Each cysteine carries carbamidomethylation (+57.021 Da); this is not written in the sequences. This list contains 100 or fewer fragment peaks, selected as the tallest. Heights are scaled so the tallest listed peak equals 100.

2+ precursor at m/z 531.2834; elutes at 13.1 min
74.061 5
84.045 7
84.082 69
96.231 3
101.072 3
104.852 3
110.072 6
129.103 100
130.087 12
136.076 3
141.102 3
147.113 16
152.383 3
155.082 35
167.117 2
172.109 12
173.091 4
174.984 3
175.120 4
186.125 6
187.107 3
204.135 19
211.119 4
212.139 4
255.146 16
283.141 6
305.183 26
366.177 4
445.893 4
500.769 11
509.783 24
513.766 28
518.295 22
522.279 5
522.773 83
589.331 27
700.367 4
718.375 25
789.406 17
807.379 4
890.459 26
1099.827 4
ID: [Carbamyl]-KTAEAGGVTGK, probability 99%
Monoisotopic mass: 1060.5513 Da
Mass error: +0.9 ppm
Intensity explained: 81%
Bond coverage: 8 of 10
Protein: Poly [ADP-ribose] polymerase 1 (PARP1, P09874)
Protein positions: 87-97
Observed mass: 1060.552 Da
Stretches of unproven order: G6-V8
Marked peaks:
m/z 147.113: y1 +K
m/z 204.135: y2 +G
m/z 305.183: y3 +T
m/z 518.295: y6 +GGV
m/z 589.331: y7 +A
m/z 718.375: y8 +E
m/z 789.406: y9 +A
m/z 890.459: y10 +T
m/z 172.109: b1 +[Carbamyl]-K
m/z 129.103: y1-18
m/z 130.087: y1-17
m/z 186.125: y2-18
m/z 187.107: y2-17
m/z 700.367: y8-18
m/z 255.146: b2-18
m/z 522.279: precursor-18^2
m/z 522.773: precursor-17^2
m/z 155.082: int. TA-18
m/z 173.091: int. TA
m/z 74.061: immonium T
m/z 84.045: immonium E-18
m/z 84.082: immonium K-17

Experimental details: Source species: Homo sapiens. Experimental condition: treatment: SP1 motif DNA; method: label-free; reduction/alkylation: DTT and iodoacetamide. Protease used: trypsin. MS2 fragmentation method: HCD.